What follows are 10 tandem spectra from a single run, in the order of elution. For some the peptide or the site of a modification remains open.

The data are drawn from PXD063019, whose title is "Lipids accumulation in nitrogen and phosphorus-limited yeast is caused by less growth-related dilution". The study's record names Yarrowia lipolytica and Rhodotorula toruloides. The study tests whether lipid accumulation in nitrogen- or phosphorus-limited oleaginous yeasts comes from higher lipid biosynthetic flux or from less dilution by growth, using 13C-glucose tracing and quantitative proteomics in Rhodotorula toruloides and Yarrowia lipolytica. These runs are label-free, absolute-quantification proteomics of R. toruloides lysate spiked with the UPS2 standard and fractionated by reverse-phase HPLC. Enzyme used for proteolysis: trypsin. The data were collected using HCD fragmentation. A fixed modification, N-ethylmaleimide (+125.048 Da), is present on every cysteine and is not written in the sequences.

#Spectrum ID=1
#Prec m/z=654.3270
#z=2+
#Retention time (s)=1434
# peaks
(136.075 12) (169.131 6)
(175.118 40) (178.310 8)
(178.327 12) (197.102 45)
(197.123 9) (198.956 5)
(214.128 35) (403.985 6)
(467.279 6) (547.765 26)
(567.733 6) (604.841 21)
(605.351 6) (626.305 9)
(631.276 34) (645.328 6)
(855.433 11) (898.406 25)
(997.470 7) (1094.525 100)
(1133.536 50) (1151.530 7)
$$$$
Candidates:
#1 GRPVGPQYYDR: confident, 99%
Molecular formula: C58H86N18O17; Monoisotopic mass: 1306.6418 Da; Error: -1.8 ppm; Cleavages seen: 6 of 10
What each peak is:
  136.075 imm Y
  175.118 y1
  197.102 b2-NH3
  214.128 b2
  467.279 b5
  547.765 y9++
  645.328 precursor-H2O++
  855.433 b8
  898.406 y7
  997.470 y8
  1094.525 y9
  1133.536 b10

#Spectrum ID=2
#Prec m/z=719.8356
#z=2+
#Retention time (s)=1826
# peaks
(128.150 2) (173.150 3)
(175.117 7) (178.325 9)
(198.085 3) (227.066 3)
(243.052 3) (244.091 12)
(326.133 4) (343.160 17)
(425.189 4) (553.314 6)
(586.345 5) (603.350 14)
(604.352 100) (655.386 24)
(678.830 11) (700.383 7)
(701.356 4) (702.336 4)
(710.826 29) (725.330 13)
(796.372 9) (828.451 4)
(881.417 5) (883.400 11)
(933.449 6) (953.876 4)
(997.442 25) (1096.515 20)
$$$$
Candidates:
#1 QDVVNSAAQTMM(+15.99)K: possible, 55%
#2 QDVVNSAAQTM(+15.99)MK: possible, 45%
Too few site-determining ions to place the modification firmly.
What each peak is, taking the likeliest candidate:
  227.066 b2-NH3
  244.091 b2
  326.133 b3-NH3
  343.160 b3
  425.189 y3
  710.826 precursor-H2O++
  725.330 y6
  796.372 y7
  883.400 y8
  933.449 y9-CH4SO
  997.442 y9
  1096.515 y10

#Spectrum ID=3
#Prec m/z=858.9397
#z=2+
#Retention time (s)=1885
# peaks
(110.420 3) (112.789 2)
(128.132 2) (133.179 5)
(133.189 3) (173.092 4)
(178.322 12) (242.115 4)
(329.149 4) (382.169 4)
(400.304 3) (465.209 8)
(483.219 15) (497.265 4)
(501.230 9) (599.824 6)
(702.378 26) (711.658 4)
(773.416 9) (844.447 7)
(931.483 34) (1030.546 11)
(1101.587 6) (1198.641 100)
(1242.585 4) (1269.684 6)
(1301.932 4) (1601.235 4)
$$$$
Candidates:
#1 TASTSAPAVSAAPAATGGTK: probable, 90%
Molecular formula: C71H121N21O28; Monoisotopic mass: 1715.8690 Da; Error: -2.4 ppm; Cleavages seen: 9 of 19
What each peak is:
  173.092 b2
  242.115 b3-H2O
  501.230 b6-H2O
  599.824 y14++
  702.378 y8
  773.416 y9
  844.447 y10
  931.483 y11
  1030.546 y12
  1101.587 y13
  1198.641 y14
  1269.684 y15

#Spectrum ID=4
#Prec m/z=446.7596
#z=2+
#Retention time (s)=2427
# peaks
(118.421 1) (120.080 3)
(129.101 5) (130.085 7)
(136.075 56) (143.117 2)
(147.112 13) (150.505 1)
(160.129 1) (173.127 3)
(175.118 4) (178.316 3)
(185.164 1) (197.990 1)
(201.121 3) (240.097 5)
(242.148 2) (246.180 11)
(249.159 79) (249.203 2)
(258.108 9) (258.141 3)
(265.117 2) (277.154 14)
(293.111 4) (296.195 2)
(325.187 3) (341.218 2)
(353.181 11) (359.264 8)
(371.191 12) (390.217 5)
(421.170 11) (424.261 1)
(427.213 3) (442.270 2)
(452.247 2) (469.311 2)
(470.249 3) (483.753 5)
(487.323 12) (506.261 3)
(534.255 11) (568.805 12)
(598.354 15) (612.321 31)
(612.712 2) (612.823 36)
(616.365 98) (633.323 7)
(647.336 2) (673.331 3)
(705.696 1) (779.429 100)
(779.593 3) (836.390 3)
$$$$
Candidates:
#1 LYEQLVK: confident, 99%
Molecular formula: C42H69N9O12; Monoisotopic mass: 891.5066 Da; Error: -2.2 ppm; Cleavages seen: 6 of 6
What each peak is:
  129.101 y1-H2O
  130.085 y1-NH3
  136.075 imm Y
  147.112 y1
  240.097 EQ-H2O internal
  242.148 QL internal
  246.180 y2
  249.159 a2
  258.108 EQ internal
  265.117 YE-CO internal
  277.154 b2
  293.111 YE internal
  341.218 QLV internal
  353.181 EQL-H2O internal
  359.264 y3
  371.191 EQL internal
  390.217 y6++
  421.170 YEQ internal
  469.311 y4-H2O
  487.323 y4
  506.261 a4
  534.255 b4
  598.354 y5-H2O
  616.365 y5
  647.336 b5
  779.429 y6

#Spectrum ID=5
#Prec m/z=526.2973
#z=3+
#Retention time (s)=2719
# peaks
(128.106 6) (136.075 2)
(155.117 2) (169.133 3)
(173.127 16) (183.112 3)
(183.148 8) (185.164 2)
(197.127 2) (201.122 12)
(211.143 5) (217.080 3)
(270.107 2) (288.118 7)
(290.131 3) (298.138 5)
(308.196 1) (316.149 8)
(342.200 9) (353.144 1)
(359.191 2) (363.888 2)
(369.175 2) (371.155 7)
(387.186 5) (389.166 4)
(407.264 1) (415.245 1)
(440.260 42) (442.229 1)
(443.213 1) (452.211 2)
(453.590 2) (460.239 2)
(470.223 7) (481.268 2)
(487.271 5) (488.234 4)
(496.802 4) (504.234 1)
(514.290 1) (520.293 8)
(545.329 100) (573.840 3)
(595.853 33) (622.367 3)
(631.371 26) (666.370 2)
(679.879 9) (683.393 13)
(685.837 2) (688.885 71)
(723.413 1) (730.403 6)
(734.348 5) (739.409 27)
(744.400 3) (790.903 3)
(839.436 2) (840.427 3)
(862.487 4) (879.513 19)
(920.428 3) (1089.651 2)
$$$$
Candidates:
#1 VTDATPIPVPGTRPR: confident, 99%
Molecular formula: C69H117N21O21; Monoisotopic mass: 1575.8733 Da; Error: -2.0 ppm; Cleavages seen: 8 of 14
What each peak is:
  169.133 PV-CO internal
  173.127 a2
  183.112 b2-H2O
  183.148 PI-CO internal
  197.127 PV internal
  201.122 b2
  211.143 PI internal
  217.080 TD internal
  270.107 TDA-H2O internal
  288.118 TDA internal
  298.138 b3-H2O
  308.196 PIP internal
  316.149 b3
  342.200 y6++
  359.191 a4
  369.175 b4-H2O
  387.186 b4
  389.166 TDAT internal
  407.264 PIPV internal
  440.260 y8++
  460.239 a5
  470.223 b5-H2O
  488.234 b5
  496.802 y9++
  520.293 precursor-H2O+++
  545.329 y10++
  595.853 y11++
  622.367 y12-H2O++
  631.371 y12++
  666.370 y6-NH3
  679.879 y13-H2O++
  683.393 y6
  688.885 y13++
  730.403 y14-H2O++
  739.409 y14++
  862.487 y8-NH3
  879.513 y8
  1089.651 y10

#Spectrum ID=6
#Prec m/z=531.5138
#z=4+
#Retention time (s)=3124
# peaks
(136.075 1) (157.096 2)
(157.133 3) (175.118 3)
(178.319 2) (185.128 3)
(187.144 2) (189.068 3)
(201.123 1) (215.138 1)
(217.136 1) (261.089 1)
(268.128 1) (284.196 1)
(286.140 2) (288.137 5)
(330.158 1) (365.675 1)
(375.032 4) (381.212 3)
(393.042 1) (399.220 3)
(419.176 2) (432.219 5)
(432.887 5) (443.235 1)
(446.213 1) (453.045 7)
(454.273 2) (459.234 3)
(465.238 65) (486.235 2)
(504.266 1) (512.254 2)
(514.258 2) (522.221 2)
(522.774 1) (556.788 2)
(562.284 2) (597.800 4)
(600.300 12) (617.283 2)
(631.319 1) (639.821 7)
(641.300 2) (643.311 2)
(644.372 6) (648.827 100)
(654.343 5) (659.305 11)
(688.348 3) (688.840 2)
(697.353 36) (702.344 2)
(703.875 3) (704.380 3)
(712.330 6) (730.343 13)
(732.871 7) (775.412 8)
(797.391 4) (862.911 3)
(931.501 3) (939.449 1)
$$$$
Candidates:
#1 SPTLMEAPPSLRPEMSSHR: confident, 99%
Molecular formula: C89H147N27O29S2; Monoisotopic mass: 2122.0299 Da; Error: -1.8 ppm; Cleavages seen: 11 of 18
What each peak is:
  157.096 a2
  175.118 y1
  187.144 TL-CO internal
  201.123 SL internal
  215.138 TL internal
  261.089 ME internal
  268.128 b3-H2O
  286.140 b3
  381.212 b4-H2O
  399.220 b4
  432.887 y11+++
  465.238 y12+++
  512.254 b5-H2O
  556.788 y9++
  600.300 y10++
  617.283 y5
  639.821 y11-H2O++
  641.300 b6-H2O
  643.311 PTLMEA internal
  648.827 y11++
  659.305 b6
  688.348 y12-H2O++
  688.840 y12-NH3++
  697.353 y12++
  702.344 a7
  712.330 b7-H2O
  730.343 b7
  732.871 y13++
  797.391 y14++
  862.911 b16++

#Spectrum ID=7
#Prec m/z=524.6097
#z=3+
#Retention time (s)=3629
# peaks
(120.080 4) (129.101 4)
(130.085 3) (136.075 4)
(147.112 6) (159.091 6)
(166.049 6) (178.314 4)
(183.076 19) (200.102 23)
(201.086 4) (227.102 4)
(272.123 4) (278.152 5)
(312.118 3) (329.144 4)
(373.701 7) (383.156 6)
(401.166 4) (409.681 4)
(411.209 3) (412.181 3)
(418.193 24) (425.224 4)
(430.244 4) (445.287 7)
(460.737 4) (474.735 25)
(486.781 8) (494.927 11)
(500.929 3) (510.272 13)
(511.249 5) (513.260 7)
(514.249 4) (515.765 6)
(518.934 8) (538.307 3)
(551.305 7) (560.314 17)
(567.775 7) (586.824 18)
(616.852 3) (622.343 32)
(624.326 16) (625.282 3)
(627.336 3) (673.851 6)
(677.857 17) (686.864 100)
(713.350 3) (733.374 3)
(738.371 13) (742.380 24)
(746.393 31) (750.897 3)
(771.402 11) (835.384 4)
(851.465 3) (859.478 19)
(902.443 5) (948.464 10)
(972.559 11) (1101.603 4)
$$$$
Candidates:
#1 AQEAAELLWDAARK: confident, 99%
Molecular formula: C69H110N20O22; Monoisotopic mass: 1570.8104 Da; Error: -2.0 ppm; Cleavages seen: 11 of 13
What each peak is:
  129.101 y1-H2O
  130.085 y1-NH3
  147.112 y1
  159.091 imm W
  183.076 b2-NH3
  200.102 b2
  201.086 EA internal
  272.123 EAA internal
  312.118 b3-NH3
  329.144 b3
  373.701 y6++
  383.156 b4-NH3
  401.166 EAAE internal
  430.244 y7++
  445.287 y4
  486.781 y8++
  500.929 y13+++
  518.934 precursor-NH3+++
  551.305 y9++
  560.314 y5
  586.824 y10++
  622.343 y11++
  677.857 y12-H2O++
  686.864 y12++
  713.350 b7
  742.380 y13-NH3++
  746.393 y6
  750.897 y13++
  859.478 y7
  972.559 y8
  1101.603 y9

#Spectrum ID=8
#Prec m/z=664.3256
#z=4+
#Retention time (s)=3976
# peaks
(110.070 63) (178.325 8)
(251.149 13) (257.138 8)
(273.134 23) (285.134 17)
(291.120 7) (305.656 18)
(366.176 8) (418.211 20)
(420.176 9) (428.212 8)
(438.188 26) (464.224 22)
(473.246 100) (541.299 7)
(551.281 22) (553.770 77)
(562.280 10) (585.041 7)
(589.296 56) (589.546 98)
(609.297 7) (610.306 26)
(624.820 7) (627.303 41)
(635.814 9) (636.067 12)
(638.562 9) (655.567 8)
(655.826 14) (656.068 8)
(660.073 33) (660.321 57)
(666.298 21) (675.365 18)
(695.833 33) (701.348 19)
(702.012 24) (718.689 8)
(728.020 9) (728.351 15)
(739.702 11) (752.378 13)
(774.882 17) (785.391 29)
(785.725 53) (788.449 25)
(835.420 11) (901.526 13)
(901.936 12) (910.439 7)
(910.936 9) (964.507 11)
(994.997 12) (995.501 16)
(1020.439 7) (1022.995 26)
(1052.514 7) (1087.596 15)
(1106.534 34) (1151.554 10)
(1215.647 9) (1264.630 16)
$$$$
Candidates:
#1 NWHLDPSTSLLHFPSSPQHPSNR: confident, 99%
Molecular formula: C118H172N36O35; Monoisotopic mass: 2653.2786 Da; Error: -2.0 ppm; Cleavages seen: 12 of 22
What each peak is:
  110.070 imm H
  251.149 HL internal
  257.138 HF-CO internal
  273.134 a2
  285.134 HF internal
  305.656 y5++
  366.176 HLD internal
  418.211 y7++
  420.176 b3-H2O
  438.188 b3
  464.224 y12+++
  473.246 y4
  553.770 y10++
  589.296 y21++++
  589.546 y21++++ 13C
  610.306 y5
  627.303 y11++
  635.814 y22++++
  636.067 y22++++ 13C
  660.073 precursor-NH3++++
  660.321 precursor-NH3++++ 13C
  666.298 b5
  695.833 y12++
  701.348 b12++
  702.012 y19+++
  728.020 b19+++
  728.351 b19+++ 13C
  739.702 y20+++
  752.378 y13++
  774.882 b13++
  785.391 y21+++
  785.725 y21+++ 13C
  835.420 y7
  910.439 b16++
  910.936 b16++ 13C
  994.997 y18++
  995.501 y18++ 13C
  1022.995 b18++
  1052.514 y19++
  1106.534 y10
  1151.554 b10
  1264.630 b11
Another precursor seems to contribute: LGAGEILLNSVDK (2+, m/z 664.87): b5 428.212, b6 541.299, y5 562.280, y6 675.365, y7 788.449, y10 1087.596

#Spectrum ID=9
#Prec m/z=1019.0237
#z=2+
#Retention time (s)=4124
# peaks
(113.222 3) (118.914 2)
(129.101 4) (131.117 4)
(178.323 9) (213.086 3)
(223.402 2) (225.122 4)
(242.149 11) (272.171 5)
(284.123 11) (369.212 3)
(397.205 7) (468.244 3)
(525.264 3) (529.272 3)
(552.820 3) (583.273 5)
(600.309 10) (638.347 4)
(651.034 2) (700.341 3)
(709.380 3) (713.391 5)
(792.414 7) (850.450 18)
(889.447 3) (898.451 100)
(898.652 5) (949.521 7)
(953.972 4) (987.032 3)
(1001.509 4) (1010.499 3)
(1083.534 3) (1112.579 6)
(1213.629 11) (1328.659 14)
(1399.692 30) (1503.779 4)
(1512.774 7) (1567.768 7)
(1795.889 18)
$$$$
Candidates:
#1 LQPDAIADTYVHLAEQPR: confident, 99%
Molecular formula: C90H141N25O29; Monoisotopic mass: 2036.0327 Da; Error: +0.1 ppm; Cleavages seen: 13 of 17
What each peak is:
  213.086 PD internal
  225.122 b2-NH3
  242.149 b2
  272.171 y2
  284.123 PDA internal
  397.205 PDAI internal
  468.244 PDAIA internal
  525.264 b5
  529.272 y4
  583.273 PDAIAD internal
  600.309 y5
  638.347 b6
  709.380 b7
  713.391 y6
  792.414 y14++
  850.450 y7
  889.447 y16-H2O++
  898.451 y16++
  949.521 y8
  953.972 y17-NH3++
  1010.499 precursor-NH3++
  1112.579 y9
  1213.629 y10
  1328.659 y11
  1399.692 y12
  1512.774 y13
  1795.889 y16

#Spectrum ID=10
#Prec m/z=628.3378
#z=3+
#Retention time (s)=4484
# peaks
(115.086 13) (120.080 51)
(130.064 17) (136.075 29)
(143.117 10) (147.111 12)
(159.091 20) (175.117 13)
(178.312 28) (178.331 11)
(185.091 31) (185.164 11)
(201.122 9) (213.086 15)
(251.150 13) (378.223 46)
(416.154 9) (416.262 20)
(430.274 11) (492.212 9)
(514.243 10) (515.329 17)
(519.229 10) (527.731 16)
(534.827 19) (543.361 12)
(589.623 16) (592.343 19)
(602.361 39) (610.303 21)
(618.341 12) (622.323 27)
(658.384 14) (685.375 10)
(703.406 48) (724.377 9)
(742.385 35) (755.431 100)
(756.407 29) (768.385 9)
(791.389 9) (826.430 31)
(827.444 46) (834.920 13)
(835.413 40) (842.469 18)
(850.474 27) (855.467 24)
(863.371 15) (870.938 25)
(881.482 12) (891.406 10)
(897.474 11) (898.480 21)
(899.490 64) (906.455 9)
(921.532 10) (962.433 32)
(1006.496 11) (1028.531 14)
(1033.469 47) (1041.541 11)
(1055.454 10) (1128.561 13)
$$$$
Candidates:
#1 LHSFSIGLEGSPDLLAAR: confident, 99%
Molecular formula: C84H135N23O26; Monoisotopic mass: 1881.9949 Da; Error: -1.7 ppm; Cleavages seen: 10 of 17
What each peak is:
  120.080 imm F
  175.117 y1
  251.150 b2
  378.223 y7++
  430.274 y4
  543.361 y5
  658.384 y6
  724.377 b7-H2O
  742.385 b7
  755.431 y7
  842.469 y8
  855.467 b8
  881.482 y9-H2O
  899.490 y9
  1028.531 y10
  1041.541 b10
  1128.561 b11
Another precursor seems to contribute: AAGYTHFDVAFTSVLQR (3+, m/z 628.32): y3 416.262, y4 515.329, y5 602.361, y6 703.406, y7 850.474, b9 962.433, b10 1033.469